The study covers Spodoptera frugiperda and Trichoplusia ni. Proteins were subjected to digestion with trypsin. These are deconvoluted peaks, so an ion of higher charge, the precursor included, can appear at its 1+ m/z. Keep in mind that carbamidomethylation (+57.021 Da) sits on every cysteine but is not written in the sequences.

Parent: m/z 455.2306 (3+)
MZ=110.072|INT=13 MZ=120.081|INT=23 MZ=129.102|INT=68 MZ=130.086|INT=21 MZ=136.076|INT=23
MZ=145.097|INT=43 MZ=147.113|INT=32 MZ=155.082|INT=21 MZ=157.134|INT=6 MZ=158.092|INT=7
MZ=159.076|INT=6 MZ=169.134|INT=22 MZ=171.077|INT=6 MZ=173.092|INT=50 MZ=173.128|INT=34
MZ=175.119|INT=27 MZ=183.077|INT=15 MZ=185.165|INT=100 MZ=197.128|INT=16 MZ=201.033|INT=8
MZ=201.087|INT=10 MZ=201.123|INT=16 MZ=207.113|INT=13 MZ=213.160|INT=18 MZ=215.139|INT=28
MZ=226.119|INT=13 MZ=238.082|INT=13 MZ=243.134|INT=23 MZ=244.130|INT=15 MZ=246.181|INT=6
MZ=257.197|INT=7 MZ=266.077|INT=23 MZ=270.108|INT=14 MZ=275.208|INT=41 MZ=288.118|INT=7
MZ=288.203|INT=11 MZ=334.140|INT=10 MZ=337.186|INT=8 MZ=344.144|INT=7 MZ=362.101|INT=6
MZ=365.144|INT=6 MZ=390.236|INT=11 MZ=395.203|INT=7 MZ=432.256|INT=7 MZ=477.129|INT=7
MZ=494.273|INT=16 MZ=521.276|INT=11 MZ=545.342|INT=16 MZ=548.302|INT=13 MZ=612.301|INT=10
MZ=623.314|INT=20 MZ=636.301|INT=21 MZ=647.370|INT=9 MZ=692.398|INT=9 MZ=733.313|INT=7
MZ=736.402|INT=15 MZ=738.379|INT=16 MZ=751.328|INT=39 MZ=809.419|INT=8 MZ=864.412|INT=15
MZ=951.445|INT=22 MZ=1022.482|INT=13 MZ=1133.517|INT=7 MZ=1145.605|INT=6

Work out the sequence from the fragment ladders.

The precursor is at m/z 455.2306, its charge is 3+, and its neutral mass is 1362.670 Da.

y series (read from the C-terminus; start 19.018, water plus a proton):
y1 147.113: +128.095 = K
y2 275.208: +128.095 = K
y3 390.236: +115.028 = D
y4 521.276: +131.040 = M
y5 636.301: +115.025 = D
y6 751.328: +115.027 = D
y7 864.412: +113.084 = L/I
y8 951.445: +87.033 = S
y9 1022.482: +71.037 = A
Spacing between the final y ion and MH+: 341.20 = a stretch that the mass alone does not identify

Reading, N- to C-terminus: [gap 341.20]ASLDDMDKK (unresolved stretches are given as masses). I and L are not distinguished.

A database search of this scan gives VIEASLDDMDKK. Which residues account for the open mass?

341.20: VIE, 341.195 by calculation
The whole peptide comes to 1362.670 Da, against 1362.670 measured.

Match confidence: 0.99
Ions assigned: 185.165 a_2; 129.102 y_1-H2O; 275.208 y_2; 751.328 y_6; 147.113 y_1; 951.445 y_8; 130.086 y_1-NH3; 636.301 y_5; 213.160 b_2; 864.412 y_7; 270.108 EAS-H2O internal; 1022.482 y_9; 390.236 y_3; 521.276 y_4; 733.313 y_6-H2O; 257.197 y_2-H2O; 288.118 EAS internal; 477.129 DDMD internal; 1133.517 y_10-H2O; 344.144 LDD internal; 362.101 DDM internal